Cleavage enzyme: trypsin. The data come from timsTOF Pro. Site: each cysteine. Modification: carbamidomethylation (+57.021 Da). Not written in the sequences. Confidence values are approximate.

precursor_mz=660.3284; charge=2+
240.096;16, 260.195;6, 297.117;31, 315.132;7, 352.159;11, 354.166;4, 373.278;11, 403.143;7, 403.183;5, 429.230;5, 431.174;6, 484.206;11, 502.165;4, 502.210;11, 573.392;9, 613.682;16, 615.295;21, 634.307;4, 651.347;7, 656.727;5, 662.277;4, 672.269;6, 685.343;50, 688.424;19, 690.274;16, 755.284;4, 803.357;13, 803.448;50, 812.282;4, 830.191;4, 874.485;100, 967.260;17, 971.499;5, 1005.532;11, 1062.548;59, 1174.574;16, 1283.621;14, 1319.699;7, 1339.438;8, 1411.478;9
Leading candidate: EQGMADDTVIIK
Conf.: 0.99
Also possible: none
PTMs: none
Formula: C55H94N14O21S
Theoretical neutral mass: 1318.6439 Da
Matched intensity: 55%
Bonds covered: 8 of 11
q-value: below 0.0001
Measured neutral mass: 1318.642 Da
Annotation:
  874.49 y8
  1062.55 y10
  803.45 y7
  297.12 b3-H2O
  688.42 y6
  240.10 b2-H2O
  373.28 y3
  1005.53 y9
  573.39 y5
  315.13 b3
  403.14 int ADDT
  260.20 y2
  431.17 int DDTV
  429.23 y8-NH3++